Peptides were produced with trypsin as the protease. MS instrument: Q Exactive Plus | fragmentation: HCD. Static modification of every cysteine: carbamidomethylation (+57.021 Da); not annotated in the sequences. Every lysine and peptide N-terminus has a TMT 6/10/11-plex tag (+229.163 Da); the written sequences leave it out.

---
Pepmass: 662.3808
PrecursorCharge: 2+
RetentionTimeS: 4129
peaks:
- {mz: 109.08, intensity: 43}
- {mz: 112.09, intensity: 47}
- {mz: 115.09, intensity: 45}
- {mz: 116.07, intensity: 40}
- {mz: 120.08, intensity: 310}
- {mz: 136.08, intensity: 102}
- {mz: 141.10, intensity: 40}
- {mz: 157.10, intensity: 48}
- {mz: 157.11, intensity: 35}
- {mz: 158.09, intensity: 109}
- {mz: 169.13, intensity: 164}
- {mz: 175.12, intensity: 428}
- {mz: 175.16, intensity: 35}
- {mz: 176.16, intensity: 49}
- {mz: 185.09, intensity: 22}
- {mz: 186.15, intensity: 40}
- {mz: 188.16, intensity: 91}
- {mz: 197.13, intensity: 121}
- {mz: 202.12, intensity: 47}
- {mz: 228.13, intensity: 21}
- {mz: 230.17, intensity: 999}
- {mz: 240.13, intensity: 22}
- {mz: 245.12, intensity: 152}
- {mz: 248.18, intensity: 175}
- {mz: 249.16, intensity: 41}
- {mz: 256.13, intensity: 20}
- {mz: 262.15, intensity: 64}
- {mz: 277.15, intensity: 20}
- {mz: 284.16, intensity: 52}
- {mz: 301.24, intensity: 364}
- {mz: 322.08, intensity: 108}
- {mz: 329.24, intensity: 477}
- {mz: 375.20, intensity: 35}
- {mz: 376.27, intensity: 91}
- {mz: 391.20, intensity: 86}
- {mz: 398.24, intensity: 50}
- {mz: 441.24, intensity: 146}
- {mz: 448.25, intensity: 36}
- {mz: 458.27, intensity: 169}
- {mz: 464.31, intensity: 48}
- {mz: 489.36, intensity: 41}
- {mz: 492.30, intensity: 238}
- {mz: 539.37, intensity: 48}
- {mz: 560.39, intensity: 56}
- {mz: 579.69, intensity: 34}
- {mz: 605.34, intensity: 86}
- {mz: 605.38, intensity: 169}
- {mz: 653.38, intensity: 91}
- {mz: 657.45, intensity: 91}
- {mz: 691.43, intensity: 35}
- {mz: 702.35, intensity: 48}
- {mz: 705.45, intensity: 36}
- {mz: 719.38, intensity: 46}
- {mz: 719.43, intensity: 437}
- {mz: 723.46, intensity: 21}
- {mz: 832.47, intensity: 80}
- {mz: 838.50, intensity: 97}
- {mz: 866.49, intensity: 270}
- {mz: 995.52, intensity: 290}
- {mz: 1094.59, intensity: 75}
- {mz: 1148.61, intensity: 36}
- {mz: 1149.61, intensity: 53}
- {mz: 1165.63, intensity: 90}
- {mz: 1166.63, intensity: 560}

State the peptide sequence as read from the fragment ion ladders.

The precursor at m/z 662.3808 with charge 2+ has a neutral mass of 1322.747 Da.

y series, reading in from the C-terminus, initial value water plus a proton (19.018):
y1 175.12: +156.10 = R
y2 262.15: +87.03 = S
y4 458.27: +196.12 = a gap (could be P + V, in either order)
y5 605.34: +147.07 = F
y6 719.38: +114.04 = N
y7 832.47: +113.09 = L/I
y8 995.52: +163.05 = Y
What remains between the final y ion and the whole peptide (MH+)? 328.23 = V with the terminal +229.16

With a proton (1.007) as the starting point, the b ladder from the N-terminus reads:
b1 329.24: +328.23 = V with the terminal +229.16
b2 492.30: +163.06 = Y
b3 605.38: +113.08 = L/I
b4 719.43: +114.05 = N
b5 866.49: +147.06 = F

That gives VYLNF<gap 196.12>SR; these steps do not settle the rest. L stands for leucine or isoleucine, which have the same mass.

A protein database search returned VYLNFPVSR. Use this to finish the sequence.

PV accounts for the 196.12 gap (calc. 196.121).
Peptide mass: 1322.755 Da (calculated).

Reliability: very high
Matched peaks:
| m/z | ion |
|---|---|
| 175.12 | y1 |
| 262.15 | y2 |
| 458.27 | y4 |
| 605.34 | y5 |
| 719.38 | y6 |
| 832.47 | y7 |
| 995.52 | y8 |
| 329.24 | b1 |
| 492.30 | b2 |
| 605.38 | b3 |
| 719.43 | b4 |
| 866.49 | b5 |
| 157.11 | y1-H2O |
| 158.09 | y1-NH3 |
| 245.12 | y2-NH3 |
| 441.24 | y4-NH3 |
| 702.35 | y6-NH3 |
| 301.24 | a1 |
| 464.31 | a2 |
| 691.43 | a4 |
| 838.50 | a5 |
| 653.38 | precursor-H2O²⁺ |
| 169.13 | internal PV-CO |
| 197.13 | internal PV |
| 228.13 | internal LN |
| 249.16 | internal YL-CO |
| 277.15 | internal YL |
| 284.16 | internal PVS |
| 375.20 | internal LNF |
| 391.20 | internal YLN |
| 112.09 | immonium R-NH3 |
| 120.08 | immonium F |
| 136.08 | immonium Y |
| 230.17 | whole tag |